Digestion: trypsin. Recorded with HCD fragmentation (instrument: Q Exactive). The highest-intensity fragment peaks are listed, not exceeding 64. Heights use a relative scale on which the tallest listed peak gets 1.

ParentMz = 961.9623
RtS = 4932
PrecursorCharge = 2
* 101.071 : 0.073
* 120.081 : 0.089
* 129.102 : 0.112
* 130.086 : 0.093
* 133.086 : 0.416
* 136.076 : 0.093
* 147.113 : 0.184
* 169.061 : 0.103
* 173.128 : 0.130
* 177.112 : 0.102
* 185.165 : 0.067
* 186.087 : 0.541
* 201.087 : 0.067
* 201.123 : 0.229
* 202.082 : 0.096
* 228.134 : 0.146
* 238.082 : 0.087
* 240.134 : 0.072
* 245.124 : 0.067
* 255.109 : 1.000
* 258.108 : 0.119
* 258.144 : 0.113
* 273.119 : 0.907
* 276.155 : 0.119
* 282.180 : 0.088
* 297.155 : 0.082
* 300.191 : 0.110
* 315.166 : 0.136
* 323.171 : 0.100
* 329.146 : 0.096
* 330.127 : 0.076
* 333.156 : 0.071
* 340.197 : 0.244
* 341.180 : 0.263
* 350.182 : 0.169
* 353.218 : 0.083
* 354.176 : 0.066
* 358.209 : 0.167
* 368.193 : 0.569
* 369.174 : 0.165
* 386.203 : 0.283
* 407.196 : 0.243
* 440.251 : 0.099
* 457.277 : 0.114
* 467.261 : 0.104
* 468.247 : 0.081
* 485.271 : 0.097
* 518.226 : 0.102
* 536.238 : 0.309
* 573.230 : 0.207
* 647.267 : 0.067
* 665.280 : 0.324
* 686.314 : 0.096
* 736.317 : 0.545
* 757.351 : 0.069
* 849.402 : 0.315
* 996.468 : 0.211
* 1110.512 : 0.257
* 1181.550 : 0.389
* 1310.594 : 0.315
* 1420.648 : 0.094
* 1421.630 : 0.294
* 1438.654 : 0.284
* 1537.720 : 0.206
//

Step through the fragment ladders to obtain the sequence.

From precursor m/z 961.9623 and charge 2+, the neutral mass comes to 1921.910 Da.

y series (read from the C-terminus; start 19.018, water plus a proton):
y1 147.113: +128.095 = K
y2 276.155: +129.042 = E
y3 407.196: +131.041 = M
y4 536.238: +129.042 = E
y5 665.280: +129.042 = E
y6 736.317: +71.037 = A
y7 849.402: +113.085 = L/I
y8 996.468: +147.066 = F
y9 1110.512: +114.044 = N
y10 1181.550: +71.038 = A
y11 1310.594: +129.044 = E
y12 1438.654: +128.060 = Q
y13 1537.720: +99.066 = V
Taking the last y ion from MH+ leaves 385.20 = a gap, left open

The b series goes from the N-terminus, and its starting value is a proton (1.007):
b2 186.087: +185.080 = maybe A + N, or G + Q; order not shown
b3 273.119: +87.032 = S
b4 386.203: +113.084 = L/I
b5 485.271: +99.068 = V

What the steps support is [gap 185.080]SLVQEANFLAEEMEK; they leave the rest open. Read L as L or I.

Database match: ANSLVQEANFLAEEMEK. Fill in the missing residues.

AN weighs 185.080, for the gap of 185.080.
Peptide mass: 1921.909 Da (calculated).

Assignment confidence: confident
Labelled peaks:
255.109 → b3-H2O
273.119 → b3
368.193 → b4-H2O
736.317 → y6
186.087 → b2
1181.550 → y10
665.280 → y5
1310.594 → y11
849.402 → y7
536.238 → y4
1421.630 → y12-NH3
1438.654 → y12
386.203 → b4
1110.512 → y9
407.196 → y3
201.123 → internal SL
996.468 → y8
1537.720 → y13
147.113 → y1
358.209 → a4
369.174 → b4-NH3
228.134 → internal VQ
315.166 → internal NSL
173.128 → internal SL-CO
276.155 → y2
258.108 → internal QE
457.277 → a5
258.144 → y2-H2O
129.102 → y1-H2O
300.191 → internal SLV
467.261 → b5-H2O
169.061 → b2-NH3
518.226 → y4-H2O
485.271 → b5
202.082 → internal NS
329.146 → internal QEA
1420.648 → y12-H2O
130.086 → y1-NH3
120.081 → Imm-F
282.180 → internal SLV-H2O
297.155 → internal NSL-H2O
468.247 → b5-NH3
330.127 → internal AEE
101.071 → Imm-Q
333.156 → internal ANF
647.267 → y5-H2O
201.087 → internal EA
245.124 → a3